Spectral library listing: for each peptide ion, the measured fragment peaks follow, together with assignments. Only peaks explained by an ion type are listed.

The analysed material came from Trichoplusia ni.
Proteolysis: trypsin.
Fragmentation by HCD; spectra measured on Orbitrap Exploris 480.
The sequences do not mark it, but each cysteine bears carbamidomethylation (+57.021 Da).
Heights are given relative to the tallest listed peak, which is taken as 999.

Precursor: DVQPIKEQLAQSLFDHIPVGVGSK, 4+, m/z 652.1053
120.0818  133 immonium F
129.1031  298 y1-H2O
147.1142  77 y1
183.1506  232 internal PI-CO
187.1089  999 a2
211.1452  94 internal PI
215.1037  321 b2
228.1359  112 internal VQ
234.1469  61 y2
291.1692  137 y3
322.1953  55 y7^2
343.1644  78 b3
447.2596  150 y5
553.3041  44 b5
578.3153  65 y11^2
596.3485  49 internal PIKEQ
625.3713  51 y7-H2O
643.3812  910 y7
685.0488  46 y19^3
709.4346  92 internal PIKEQL
742.4012  60 y14^2
742.9092  67 y14^2+i
755.0927  112 y21^3
755.4270  225 y21^3+i
756.4689  97 y8
777.9235  123 y15^2
893.5257  49 y9
938.4999  51 b8
963.0193  63 y18^2
963.5172  95 y18^2+i
1008.5519  73 y10
1027.0647  99 y19^2
1155.6240  81 y11
Confidence: 99%

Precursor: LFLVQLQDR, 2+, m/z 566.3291
120.0816  580 immonium F
158.0935  19 y1-NH3
175.1202  243 y1
185.1661  158 internal LV-CO
213.1610  56 internal LV
228.1356  47 internal VQ
233.1662  922 a2
242.1515  26 internal QL
261.1614  821 b2
273.1214  17 y2-NH3
290.1478  56 y2
321.1737  40 y5-H2O^2
330.1796  12 y5^2
341.2205  68 internal LVQ
357.1785  11 internal LQD
360.2299  14 internal FLV
370.2111  13 internal QLQ
374.2461  183 b3
379.7138  12 y6^2
401.1800  52 y3-NH3
418.2070  125 y3
445.3203  16 a4
454.3051  10 internal LVQL
473.3157  11 b4
514.2650  30 y4-NH3
531.2920  273 y4
641.3414  78 y5-H2O
642.3251  135 y5-NH3
659.3520  693 y5
741.3965  14 y6-NH3
758.4208  862 y6
854.4791  39 y7-NH3
871.5053  999 y7
1018.5752  198 y8
Confidence: 99%